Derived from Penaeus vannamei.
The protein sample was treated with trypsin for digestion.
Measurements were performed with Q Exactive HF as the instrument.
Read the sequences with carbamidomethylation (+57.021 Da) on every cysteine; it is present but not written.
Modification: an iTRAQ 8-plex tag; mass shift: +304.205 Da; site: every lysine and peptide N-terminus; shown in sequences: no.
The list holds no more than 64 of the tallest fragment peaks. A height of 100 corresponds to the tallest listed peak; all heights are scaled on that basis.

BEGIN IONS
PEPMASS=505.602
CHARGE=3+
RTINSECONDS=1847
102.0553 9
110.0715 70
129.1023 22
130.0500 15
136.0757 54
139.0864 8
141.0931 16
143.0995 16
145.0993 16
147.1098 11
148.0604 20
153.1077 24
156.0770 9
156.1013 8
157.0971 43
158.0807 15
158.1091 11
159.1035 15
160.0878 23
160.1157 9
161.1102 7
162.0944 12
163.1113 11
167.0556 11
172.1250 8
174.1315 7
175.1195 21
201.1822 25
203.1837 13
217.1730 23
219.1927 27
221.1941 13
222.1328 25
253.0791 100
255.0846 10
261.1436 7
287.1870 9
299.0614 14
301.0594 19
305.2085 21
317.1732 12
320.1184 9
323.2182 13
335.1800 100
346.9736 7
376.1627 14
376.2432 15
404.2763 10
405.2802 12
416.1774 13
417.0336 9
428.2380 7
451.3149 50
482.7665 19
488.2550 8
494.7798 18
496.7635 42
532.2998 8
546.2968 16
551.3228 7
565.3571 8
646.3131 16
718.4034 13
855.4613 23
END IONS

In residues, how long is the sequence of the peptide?
10 residues long.

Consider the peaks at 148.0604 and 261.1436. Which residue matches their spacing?
The gap equals 113.0832 and corresponds to leucine or isoleucine (L/I), which has a residue mass of 113.0841.

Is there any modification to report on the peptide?
None to report.

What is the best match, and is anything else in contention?
ALNDHHVYLE (0.99)

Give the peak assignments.
102.06 E immonium | 110.07 H immonium | 130.05 y(1)-H2O | 136.08 Y immonium | 148.06 y(1) | 261.14 y(2) | 428.24 b(5)++ | 488.26 b(6)-NH3++ | 496.76 b(6)++ | 546.30 b(7)++ | 718.40 b(4) | 855.46 b(5)

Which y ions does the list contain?
y1 and y2.

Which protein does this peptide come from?
Fructose-bisphosphate aldolase (C7M84_007123, A0A3R7PR20), residues 335 to 344; it is shared, with other genes numbering 1.